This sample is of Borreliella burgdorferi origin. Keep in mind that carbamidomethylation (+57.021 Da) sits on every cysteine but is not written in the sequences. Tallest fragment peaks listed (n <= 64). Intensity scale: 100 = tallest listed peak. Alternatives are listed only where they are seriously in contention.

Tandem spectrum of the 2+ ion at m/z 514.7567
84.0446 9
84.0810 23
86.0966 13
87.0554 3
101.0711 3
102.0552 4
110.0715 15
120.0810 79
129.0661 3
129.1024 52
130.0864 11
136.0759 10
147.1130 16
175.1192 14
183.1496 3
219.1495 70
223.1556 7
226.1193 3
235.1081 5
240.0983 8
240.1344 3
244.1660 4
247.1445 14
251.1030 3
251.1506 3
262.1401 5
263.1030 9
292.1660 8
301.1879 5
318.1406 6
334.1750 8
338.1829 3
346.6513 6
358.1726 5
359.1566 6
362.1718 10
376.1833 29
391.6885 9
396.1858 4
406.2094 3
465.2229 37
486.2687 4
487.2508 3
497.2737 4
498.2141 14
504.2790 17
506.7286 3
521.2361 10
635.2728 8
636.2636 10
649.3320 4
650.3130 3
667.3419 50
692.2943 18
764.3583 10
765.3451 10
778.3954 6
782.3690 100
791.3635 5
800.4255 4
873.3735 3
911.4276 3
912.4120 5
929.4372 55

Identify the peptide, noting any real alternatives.
VFDYKNN[+0.9840]K
Estimated confidence: 98%

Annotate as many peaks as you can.
147.1130,y1
262.1401,y2
376.1833,y3
504.2790,y4
667.3419,y5
334.1750,y5^2
782.3690,y6
391.6885,y6^2
929.4372,y7
465.2229,y7^2
247.1445,b2
362.1718,b3
129.1024,y1-H2O
130.0864,y1-NH3
358.1726,y3-H2O
359.1566,y3-NH3
486.2687,y4-H2O
487.2508,y4-NH3
650.3130,y5-NH3
764.3583,y6-H2O
765.3451,y6-NH3
911.4276,y7-H2O
912.4120,y7-NH3
219.1495,a2
235.1081,internal FD-CO
263.1030,internal FD
292.1660,internal YK
406.2094,internal YKN
521.2361,internal DYKN
84.0810,immonium K-NH3
87.0554,immonium N
120.0810,immonium F
136.0759,immonium Y

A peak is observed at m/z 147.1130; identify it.
m/z 147.1130: y1, the last residue (K), charge 1+.

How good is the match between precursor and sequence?
The m/z should be 514.7560 in theory, so the error is +1.3 ppm.